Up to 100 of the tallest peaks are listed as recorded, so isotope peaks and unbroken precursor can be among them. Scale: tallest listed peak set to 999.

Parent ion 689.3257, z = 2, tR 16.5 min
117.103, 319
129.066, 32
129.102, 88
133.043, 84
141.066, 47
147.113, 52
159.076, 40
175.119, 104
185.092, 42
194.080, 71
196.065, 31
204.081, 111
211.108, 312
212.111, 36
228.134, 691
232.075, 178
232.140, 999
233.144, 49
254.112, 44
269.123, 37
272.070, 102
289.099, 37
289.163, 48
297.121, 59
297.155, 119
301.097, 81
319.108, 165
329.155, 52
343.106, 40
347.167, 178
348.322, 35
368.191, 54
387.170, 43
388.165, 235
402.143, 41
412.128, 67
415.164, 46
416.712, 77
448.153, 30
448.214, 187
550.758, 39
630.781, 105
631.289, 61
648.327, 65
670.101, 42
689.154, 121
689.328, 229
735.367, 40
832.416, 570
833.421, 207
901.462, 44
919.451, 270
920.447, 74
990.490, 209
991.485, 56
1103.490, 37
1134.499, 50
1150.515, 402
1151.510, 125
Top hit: VQC[+57.0215]ASPSSITN[+0.9840]GR - 99%
Precursor mass error: +1.0 ppm
Share of listed intensity explained: 78%
Cleavages seen: 10 of 12
Order not shown by the fragments: V1-Q2, S8-I9
Matched peaks: {"133.043": "imm(C(cam))", "141.066": "internal AS-H2O", "159.076": "internal AS", "175.119": "y1", "185.092": "internal SP", "204.081": "internal C[+57.0215]A-CO", "211.108": "b2-NH3", "212.111": "b2-NH3 isotope", "228.134": "b2", "232.075": "internal C[+57.0215]A", "232.140": "y2", "233.144": "y2 isotope", "289.099": "internal QC[+57.0215]", "301.097": "internal C[+57.0215]AS-H2O", "319.108": "internal C[+57.0215]AS", "329.155": "y3-H2O", "347.167": "y3", "388.165": "b3", "416.712": "y8 2+", "448.214": "y4", "630.781": "y12-H2O 2+", "648.327": "y6", "689.328": "precursor 2+", "735.367": "y7", "832.416": "y8", "833.421": "y8 isotope", "919.451": "y9", "920.447": "y9 isotope", "990.490": "y10", "991.485": "y10 isotope", "1150.515": "y11", "1151.510": "y11 isotope"}

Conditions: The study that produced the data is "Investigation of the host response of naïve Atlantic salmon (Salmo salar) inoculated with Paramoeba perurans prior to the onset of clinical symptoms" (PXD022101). This one is from Salmo salar. Experimental condition: material: blood serum. Protein cleavage by trypsin. Peptides were fragmented with HCD and the spectra were recorded on Q Exactive.